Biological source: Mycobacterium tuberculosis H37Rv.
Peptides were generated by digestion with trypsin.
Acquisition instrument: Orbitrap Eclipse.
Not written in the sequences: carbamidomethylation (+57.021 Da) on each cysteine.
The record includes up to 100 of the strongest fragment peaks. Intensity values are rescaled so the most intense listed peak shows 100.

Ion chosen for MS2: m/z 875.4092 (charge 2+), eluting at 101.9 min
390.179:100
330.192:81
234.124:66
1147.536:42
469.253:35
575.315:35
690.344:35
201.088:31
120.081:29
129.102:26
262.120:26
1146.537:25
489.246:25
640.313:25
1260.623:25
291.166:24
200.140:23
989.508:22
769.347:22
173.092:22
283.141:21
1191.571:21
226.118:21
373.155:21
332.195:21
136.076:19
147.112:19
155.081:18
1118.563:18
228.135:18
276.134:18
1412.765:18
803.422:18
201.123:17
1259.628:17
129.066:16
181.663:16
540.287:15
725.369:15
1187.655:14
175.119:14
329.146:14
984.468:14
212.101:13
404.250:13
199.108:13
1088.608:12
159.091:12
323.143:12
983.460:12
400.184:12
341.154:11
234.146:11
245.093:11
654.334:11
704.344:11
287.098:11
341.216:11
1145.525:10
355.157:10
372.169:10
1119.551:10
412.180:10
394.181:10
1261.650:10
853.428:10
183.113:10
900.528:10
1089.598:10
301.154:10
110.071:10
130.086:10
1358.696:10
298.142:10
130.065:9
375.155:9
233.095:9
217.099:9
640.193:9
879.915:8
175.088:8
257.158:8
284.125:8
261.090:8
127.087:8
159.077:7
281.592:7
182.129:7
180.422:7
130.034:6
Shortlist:
- AEAGATMEWIDGNIGSK	99%
PTMs: none | Chemical formula: C74H116N20O27S | Bonds covered: 12 of 16 | Taxon: Mycobacterium tuberculosis | Order taken from the database: A1-E2, A3-G4, T6-M7, G12-N13
Explained peaks:
y1: 147.11
y2: 234.15
y3: 291.17
y4: 404.25
y6: 575.32
y7: 690.34
y8: 803.42
y9: 989.51
y10: 1118.56
b2: 201.09
b4: 329.15
b5: 400.18
y1-H2O: 129.10
y1-NH3: 130.09
a2: 173.09
a4: 301.15
imm(W): 159.09
Further peaks fit a co-eluting peptide: NFQVIYEQANAHGQK, charge 2, m/z 873.93; its peaks: b2 262.12, y3 332.20, b3 390.18, y4 469.25, b4 489.25, y5 540.29, y6 654.33, y7 725.37, y8 853.43